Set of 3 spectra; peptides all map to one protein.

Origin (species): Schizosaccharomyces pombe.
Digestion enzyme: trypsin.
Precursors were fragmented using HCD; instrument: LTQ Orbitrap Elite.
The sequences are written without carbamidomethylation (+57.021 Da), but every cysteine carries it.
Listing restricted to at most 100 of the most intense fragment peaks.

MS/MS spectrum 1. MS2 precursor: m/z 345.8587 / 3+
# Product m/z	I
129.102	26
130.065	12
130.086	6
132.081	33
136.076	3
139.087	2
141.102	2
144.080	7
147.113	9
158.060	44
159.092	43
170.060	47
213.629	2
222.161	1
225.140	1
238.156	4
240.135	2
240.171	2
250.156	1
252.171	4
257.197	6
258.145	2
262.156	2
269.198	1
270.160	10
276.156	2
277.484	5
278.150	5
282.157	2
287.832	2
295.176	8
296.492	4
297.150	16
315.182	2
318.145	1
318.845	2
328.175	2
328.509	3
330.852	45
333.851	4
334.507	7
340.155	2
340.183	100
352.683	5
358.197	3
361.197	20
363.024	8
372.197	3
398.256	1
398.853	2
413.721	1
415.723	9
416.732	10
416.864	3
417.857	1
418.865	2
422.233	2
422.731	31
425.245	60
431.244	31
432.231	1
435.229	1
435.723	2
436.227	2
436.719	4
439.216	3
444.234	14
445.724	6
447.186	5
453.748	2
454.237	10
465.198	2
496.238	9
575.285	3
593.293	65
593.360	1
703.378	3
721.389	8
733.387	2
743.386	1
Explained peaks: 147.113: y1; 276.156: y2; 439.216: y3; 496.238: y4; 593.293: y5; 297.150: y5 2+; 721.389: y6; 361.197: y6 2+; 425.245: y7 2+; 315.182: b2; 129.102: y1-H2O; 130.086: y1-NH3; 258.145: y2-H2O; 575.285: y5-H2O; 703.378: y6-H2O; 352.683: y6-NH3 2+; 416.732: y7-NH3 2+; 213.629: b3-NH3 2+; 262.156: b4-NH3 2+; 743.386: b6-NH3; 372.197: b6-NH3 2+; 436.227: b7-H2O 2+; 436.719: b7-NH3 2+; 340.183: precursor-NH3 3+; 257.197: int. KK; 318.145: int. PGY; 447.186: int. PGYE; 136.076: imm(Y); 159.092: imm(W)
Peptide call: WKKPGYEK, 99%

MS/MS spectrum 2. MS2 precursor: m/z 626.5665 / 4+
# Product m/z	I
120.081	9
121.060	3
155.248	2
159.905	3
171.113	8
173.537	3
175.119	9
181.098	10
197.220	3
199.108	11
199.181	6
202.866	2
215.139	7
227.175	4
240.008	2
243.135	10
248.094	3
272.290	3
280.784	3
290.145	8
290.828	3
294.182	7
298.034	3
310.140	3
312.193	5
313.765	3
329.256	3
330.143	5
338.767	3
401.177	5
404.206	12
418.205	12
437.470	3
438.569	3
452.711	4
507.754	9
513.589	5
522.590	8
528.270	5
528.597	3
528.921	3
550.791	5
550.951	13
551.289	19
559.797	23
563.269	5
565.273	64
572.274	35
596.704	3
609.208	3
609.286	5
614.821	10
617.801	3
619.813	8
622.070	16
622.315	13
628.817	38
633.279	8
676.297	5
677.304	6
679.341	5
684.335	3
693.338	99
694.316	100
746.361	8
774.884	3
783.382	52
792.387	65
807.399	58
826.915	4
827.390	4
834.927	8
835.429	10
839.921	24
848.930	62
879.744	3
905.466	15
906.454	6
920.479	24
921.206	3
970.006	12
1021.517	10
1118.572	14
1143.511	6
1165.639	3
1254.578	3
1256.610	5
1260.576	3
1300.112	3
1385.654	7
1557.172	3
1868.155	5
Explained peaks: 175.119: y1; 290.145: y2; 418.205: y3; 565.273: y4; 694.316: y5; 807.399: y6; 404.206: y6 2+; 920.479: y7; 1021.517: y8; 1118.572: y9; 559.797: y9 2+; 507.754: b9 2+; 572.274: b10 2+; 1256.610: b11; 628.817: b11 2+; 1385.654: b12; 693.338: b12 2+; 792.387: b14 2+; 528.597: b14 3+; 848.930: b15 2+; 905.466: b16 2+; 970.006: b17 2+; 401.177: y3-NH3; 676.297: y5-H2O; 550.791: y9-H2O 2+; 551.289: y9-NH3 2+; 563.269: b10-H2O 2+; 619.813: b11-H2O 2+; 684.335: b12-H2O 2+; 783.382: b14-H2O 2+; 839.921: b15-H2O 2+; 622.070: precursor-H2O 4+; 622.315: precursor-NH3 4+; 171.113: int. PT-CO; 181.098: int. PT-H2O; 199.108: int. PT; 199.181: int. LI-CO; 215.139: int. TL; 227.175: int. LI; 243.135: int. EI; 294.182: int. PTL-H2O; 310.140: int. PPD; 312.193: int. PTL; 120.081: imm(F)
Peptide call: TKRPPDGFDEIEPTLIEFQDR, 99%

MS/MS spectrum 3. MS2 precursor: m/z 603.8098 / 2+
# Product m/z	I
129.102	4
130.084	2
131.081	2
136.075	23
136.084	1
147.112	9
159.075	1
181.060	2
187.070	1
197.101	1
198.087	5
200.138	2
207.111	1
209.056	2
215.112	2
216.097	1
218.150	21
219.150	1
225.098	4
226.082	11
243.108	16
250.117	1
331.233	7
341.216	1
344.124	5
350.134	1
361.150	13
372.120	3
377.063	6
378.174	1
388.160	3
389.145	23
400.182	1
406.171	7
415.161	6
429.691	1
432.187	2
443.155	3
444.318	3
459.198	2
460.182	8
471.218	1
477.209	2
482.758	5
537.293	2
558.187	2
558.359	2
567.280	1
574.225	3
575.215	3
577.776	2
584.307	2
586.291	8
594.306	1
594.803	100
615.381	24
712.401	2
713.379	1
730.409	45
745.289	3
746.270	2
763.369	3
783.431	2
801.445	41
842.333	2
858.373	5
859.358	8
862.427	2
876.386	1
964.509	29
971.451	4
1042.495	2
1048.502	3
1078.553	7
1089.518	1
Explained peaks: 147.112: y1; 218.150: y2; 331.233: y3; 444.318: y4; 558.359: y5; 615.381: y6; 730.409: y7; 801.445: y8; 964.509: y9; 482.758: y9 2+; 1078.553: y10; 243.108: b2; 406.171: b3; 477.209: b4; 876.386: b8; 129.102: y1-H2O; 130.084: y1-NH3; 200.138: y2-H2O; 712.401: y7-H2O; 713.379: y7-NH3; 783.431: y8-H2O; 225.098: b2-H2O; 226.082: b2-NH3; 388.160: b3-H2O; 389.145: b3-NH3; 459.198: b4-H2O; 460.182: b4-NH3; 574.225: b5-H2O; 575.215: b5-NH3; 745.289: b7-H2O; 746.270: b7-NH3; 858.373: b8-H2O; 859.358: b8-NH3; 971.451: b9-H2O; 1042.495: b10-H2O; 215.112: a2; 378.174: a3; 594.803: precursor-H2O 2+; 159.075: int. AD-CO; 187.070: int. AD; 341.216: int. NLI; 350.134: int. YAD; 400.182: int. DGNL; 136.075: imm(Y)
Peptide call: QNYADGNLIAK, 99%

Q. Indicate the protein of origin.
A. Pre-mRNA-splicing factor cwf14 (cwf14, O74772).

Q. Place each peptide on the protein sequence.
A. TKRPPDGFDEIEPTLIEFQDR (9-29), QNYADGNLIAK (81-91), WKKPGYEK (92-99).

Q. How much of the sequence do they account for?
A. The protein has 146 residues and they cover 40 of them (27%).